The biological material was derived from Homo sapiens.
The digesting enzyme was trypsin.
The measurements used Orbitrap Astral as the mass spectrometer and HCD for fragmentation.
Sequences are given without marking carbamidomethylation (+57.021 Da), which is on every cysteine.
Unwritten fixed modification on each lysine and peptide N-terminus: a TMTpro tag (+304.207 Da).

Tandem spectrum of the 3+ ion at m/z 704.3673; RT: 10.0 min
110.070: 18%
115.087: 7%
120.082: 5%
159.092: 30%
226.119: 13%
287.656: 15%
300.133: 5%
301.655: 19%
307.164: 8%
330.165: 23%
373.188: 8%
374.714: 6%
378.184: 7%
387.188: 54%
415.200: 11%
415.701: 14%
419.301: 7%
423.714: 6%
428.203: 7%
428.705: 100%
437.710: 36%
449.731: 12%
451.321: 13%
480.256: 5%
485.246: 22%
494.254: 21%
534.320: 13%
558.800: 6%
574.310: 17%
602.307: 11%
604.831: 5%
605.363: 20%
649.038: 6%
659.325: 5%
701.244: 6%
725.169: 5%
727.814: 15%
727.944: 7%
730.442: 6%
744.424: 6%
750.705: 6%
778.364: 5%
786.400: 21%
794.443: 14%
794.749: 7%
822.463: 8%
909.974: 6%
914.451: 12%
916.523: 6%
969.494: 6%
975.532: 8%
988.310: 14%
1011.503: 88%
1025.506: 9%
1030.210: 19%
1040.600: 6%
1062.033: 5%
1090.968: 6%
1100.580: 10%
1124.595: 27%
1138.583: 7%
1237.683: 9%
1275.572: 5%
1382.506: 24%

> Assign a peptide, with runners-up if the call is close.
CHGNTLLPQFLGMYR
Conf.: confident

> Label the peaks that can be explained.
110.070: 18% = imm H
115.087: 7% = ?
120.082: 5% = imm F
159.092: 30% = ?
226.119: 13% = internal-PQ
287.656: 15% = ?
300.133: 5% = ?
301.655: 19% = b2^2
307.164: 8% = ?
330.165: 23% = b3^2
373.188: 8% = internal-PQF
374.714: 6% = ?
378.184: 7% = b4-H2O^2
387.188: 54% = b4^2
415.200: 11% = ?
415.701: 14% = ?
419.301: 7% = ?
423.714: 6% = ?
428.203: 7% = ?
428.705: 100% = b5-H2O^2
437.710: 36% = b5^2
449.731: 12% = ?
451.321: 13% = ?
480.256: 5% = ?
485.246: 22% = b6-H2O^2
494.254: 21% = b6^2
534.320: 13% = ?
558.800: 6% = ?
574.310: 17% = a2
602.307: 11% = b2
604.831: 5% = ?
605.363: 20% = ?
649.038: 6% = ?
659.325: 5% = b3
701.244: 6% = ?
725.169: 5% = ?
727.814: 15% = ?
727.944: 7% = ?
730.442: 6% = ?
744.424: 6% = ?
750.705: 6% = ?
778.364: 5% = ?
786.400: 21% = y6
794.443: 14% = ?
794.749: 7% = ?
822.463: 8% = ?
909.974: 6% = ?
914.451: 12% = y7
916.523: 6% = ?
969.494: 6% = b6-H2O
975.532: 8% = ?
988.310: 14% = ?
1011.503: 88% = y8
1025.506: 9% = ?
1030.210: 19% = ?
1040.600: 6% = ?
1062.033: 5% = ?
1090.968: 6% = ?
1100.580: 10% = b7
1124.595: 27% = y9
1138.583: 7% = ?
1237.683: 9% = y10
1275.572: 5% = ?
1382.506: 24% = ?

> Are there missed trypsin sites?
Zero.

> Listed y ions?
y6, y7, y8, y9 and y10.

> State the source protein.
Phosphatidylinositol 5-phosphate 4-kinase type-2 beta (PIP4K2B, P78356), residues 174 to 188 (not unique: other genes encoding it, 1).

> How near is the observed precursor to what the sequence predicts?
Compared with the calculated m/z (704.3665), the error amounts to +1.1 ppm.